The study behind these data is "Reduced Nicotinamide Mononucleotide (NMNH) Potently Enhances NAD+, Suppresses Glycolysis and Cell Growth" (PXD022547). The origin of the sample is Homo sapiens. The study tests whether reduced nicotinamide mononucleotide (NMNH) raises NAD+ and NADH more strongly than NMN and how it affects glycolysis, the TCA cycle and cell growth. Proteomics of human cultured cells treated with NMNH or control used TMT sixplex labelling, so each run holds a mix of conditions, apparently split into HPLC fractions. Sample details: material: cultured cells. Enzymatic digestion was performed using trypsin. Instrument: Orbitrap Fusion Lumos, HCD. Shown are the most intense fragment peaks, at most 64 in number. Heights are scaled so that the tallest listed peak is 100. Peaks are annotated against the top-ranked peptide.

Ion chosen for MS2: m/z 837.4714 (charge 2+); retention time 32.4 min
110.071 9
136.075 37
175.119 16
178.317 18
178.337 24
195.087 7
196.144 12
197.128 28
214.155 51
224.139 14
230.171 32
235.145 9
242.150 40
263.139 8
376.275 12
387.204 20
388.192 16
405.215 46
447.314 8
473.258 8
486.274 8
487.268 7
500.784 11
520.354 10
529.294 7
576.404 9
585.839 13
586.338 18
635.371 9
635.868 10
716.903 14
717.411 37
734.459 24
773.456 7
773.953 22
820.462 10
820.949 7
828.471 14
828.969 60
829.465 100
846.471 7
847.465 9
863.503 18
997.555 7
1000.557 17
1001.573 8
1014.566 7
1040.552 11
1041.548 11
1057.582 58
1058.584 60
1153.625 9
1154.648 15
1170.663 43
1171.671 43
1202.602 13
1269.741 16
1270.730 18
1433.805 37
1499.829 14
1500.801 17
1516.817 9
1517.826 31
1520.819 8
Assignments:
y1 +R	175.119
y4 +AMK[+229.1629]	734.459
y5 +E	863.503
y6 +H	1000.557
y6 2+	500.784
y7 +G	1057.582
y7 2+	529.294
y8 +L	1170.663
y8 2+	585.839
y9 +V	1269.741
y9 2+	635.371
y10 2+ +Y	716.903
y11 2+ +L	773.456
b2 +QL	242.150
b3 +Y	405.215
b11	1499.829
y5-NH3	846.471
y7-NH3	1040.552
y8-NH3	1153.625
b2-H2O	224.139
b3-H2O	387.204
b3-NH3	388.192
b4-H2O	486.274
a2	214.155
precursor-H2O 2+	828.471
precursor-NH3 2+	828.969
internal GH	195.087
internal YV-CO	235.145
internal YV	263.139
imm(H)	110.071
imm(Y)	136.075
tag ion	230.171
y8 2+ isotope	586.338
y9 2+ isotope	635.868
precursor-NH3 2+ isotope	829.465
y7-NH3 isotope	1041.548
y7 isotope	1058.584
y8 isotope	1171.671
Hits:
1. QLYVLGHEAMK[+229.1629]R (confidence 0.99)
PTMs: a TMT 6/10/11-plex tag on K11; Formula: C72[13C]4H125N20[15N]O19S; Monoisotopic mass: 1672.9286 Da; Error: -0.2 ppm; Share of listed intensity explained: 70%; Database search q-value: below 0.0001; Taxon: Homo sapiens; Neutral mass: 1672.928 Da; Residues the ladder does not order: A9-K11